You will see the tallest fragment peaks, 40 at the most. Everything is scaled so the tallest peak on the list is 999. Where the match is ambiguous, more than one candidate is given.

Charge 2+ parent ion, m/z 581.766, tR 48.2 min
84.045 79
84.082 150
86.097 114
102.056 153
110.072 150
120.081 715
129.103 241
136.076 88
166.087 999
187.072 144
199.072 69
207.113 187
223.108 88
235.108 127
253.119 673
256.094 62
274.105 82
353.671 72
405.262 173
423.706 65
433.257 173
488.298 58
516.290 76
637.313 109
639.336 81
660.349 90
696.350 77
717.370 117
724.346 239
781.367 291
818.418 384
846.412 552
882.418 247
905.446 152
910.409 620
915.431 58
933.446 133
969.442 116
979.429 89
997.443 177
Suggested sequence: RYIM(ox)GSGESF
Probability correct: 99%
Molecular formula: C50H75N13O17S
Calculated mass: 1161.5125 Da
Share of listed intensity explained: 80%
Backbone bonds with an ion: 6 of 9
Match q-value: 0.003
Species: Homo sapiens
Labelled peaks:
84.045 79 E-18 immonium
84.082 150 unknown
86.097 114 L/I immonium
102.056 153 E immonium
110.072 150 unknown
120.081 715 F immonium
129.103 241 unknown
136.076 88 Y immonium
166.087 999 y1
187.072 144 int. GE
199.072 69 unknown
207.113 187 unknown
223.108 88 unknown
235.108 127 y2-18
253.119 673 y2
256.094 62 int. SGE-18
274.105 82 int. SGE
353.671 72 b6-18^2
405.262 173 a3
423.706 65 unknown
433.257 173 b3
488.298 58 unknown
516.290 76 b4-64
637.313 109 b5
639.336 81 unknown
660.349 90 b6-64
696.350 77 a6
717.370 117 b7-64
724.346 239 b6
781.367 291 b7
818.418 384 unknown
846.412 552 b8-64
882.418 247 a8
905.446 152 unknown
910.409 620 b8
915.431 58 unknown
933.446 133 b9-64
969.442 116 a9
979.429 89 b9-18
997.443 177 b9

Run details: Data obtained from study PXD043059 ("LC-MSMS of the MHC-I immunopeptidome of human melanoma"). In terms of species, the sample is from Homo sapiens. Recorded for this sample: extract: MHC class I immunoprecipitated peptides. Digestion: none; peptides measured without protease treatment. The data come from orbitrap.